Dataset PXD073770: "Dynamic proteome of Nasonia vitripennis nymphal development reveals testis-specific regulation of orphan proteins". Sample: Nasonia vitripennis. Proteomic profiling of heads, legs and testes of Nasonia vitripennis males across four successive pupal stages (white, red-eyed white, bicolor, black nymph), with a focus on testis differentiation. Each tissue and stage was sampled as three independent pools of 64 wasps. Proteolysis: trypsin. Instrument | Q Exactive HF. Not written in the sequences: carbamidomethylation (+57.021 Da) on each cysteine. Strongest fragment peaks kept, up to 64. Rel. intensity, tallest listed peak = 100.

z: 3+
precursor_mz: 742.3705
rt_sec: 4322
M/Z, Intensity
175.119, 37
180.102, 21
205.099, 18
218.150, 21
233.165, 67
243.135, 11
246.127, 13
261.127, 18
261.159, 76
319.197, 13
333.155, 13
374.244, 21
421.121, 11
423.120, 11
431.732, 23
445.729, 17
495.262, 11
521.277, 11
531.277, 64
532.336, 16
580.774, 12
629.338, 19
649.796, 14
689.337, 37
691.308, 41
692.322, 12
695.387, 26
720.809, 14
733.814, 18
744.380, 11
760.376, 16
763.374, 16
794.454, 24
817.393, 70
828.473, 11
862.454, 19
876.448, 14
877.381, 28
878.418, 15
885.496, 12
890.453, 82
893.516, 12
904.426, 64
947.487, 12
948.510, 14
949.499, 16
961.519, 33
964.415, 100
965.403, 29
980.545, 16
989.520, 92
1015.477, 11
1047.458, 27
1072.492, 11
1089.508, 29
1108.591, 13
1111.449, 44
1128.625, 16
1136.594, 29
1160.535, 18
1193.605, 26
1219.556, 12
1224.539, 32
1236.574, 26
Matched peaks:
b8+ 989.52
b7+ 890.45
b2+ 261.16
y8+ 817.39
a2+ 233.17
y9+ 904.43
y6+ 689.34
a8+ 961.52
b9+ 1136.59
y11+ 1089.51
y12+ 1236.57
b10+ 1193.61
y2+ 218.15
b5+ 629.34
a7+ 862.45
int. FG 205.10
b7++ 445.73
y7+ 760.38
a9+ 1108.59
int. FGQ 333.16
y12-NH3+ 1219.56
b8++ 495.26
Top candidate: LFRPDNFVFGQSGAGNNWAK
Assignment confidence: 0.50
Competing matches: IFRPDNFVFGQSGAGNNWAK (0.50)
Leucine and isoleucine cannot be told apart here.
Neutral mass: 2224.090 Da
Probable second peptide in the scan: LFLM[Oxidation]SWCPDTAK/2 at m/z 742.85, with y3+ 319.20, b3+ 374.24, b4+ 521.28, y5+ 531.28, y6+ 691.31, y8+ 964.42, y9+ 1111.45, y10+ 1224.54